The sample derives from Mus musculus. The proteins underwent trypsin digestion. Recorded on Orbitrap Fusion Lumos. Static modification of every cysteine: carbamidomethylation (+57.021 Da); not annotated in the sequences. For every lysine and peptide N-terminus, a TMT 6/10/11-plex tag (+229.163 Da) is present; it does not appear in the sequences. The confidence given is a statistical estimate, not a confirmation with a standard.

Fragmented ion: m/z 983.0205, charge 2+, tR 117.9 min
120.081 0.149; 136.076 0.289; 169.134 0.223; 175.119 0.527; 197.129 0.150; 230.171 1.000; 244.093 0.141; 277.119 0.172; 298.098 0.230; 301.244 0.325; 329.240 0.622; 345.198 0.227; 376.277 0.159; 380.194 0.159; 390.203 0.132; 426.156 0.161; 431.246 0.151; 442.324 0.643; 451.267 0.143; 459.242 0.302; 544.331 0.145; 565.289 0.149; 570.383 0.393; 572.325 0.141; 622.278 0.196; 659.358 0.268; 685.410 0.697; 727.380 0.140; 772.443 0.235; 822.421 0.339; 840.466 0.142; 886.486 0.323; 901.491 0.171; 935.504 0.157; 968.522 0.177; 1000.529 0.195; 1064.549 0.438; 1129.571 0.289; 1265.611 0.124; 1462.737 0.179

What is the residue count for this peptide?
It has 14 residues.

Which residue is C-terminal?
The residue is arginine (R).

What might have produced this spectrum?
{"DNLSYIEHIFEISR": "99%"}

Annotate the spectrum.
{"230.17": "intact tag", "175.12": "y1", "1064.55": "b7", "822.42": "b5", "459.24": "b2", "136.08": "imm Y", "659.36": "b4", "345.20": "b1", "901.49": "y7", "380.19": "int IEH", "935.50": "b6", "431.25": "a2", "120.08": "imm F", "544.33": "a3", "572.33": "b3", "390.20": "int IFE"}

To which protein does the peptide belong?
Astrocytic phosphoprotein PEA-15 (Pea15, Q62048), residues 58 to 71 (other genes whose proteins hold it: 1).

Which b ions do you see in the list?
b1, b2, b3, b4, b5, b6 and b7.

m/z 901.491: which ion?
The signal at m/z 901.491 corresponds to y7, namely the last 7 residues (HIFEISR), charge 1+.

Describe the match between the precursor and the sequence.
A theoretical m/z of 983.0176 puts the error at +3.0 ppm.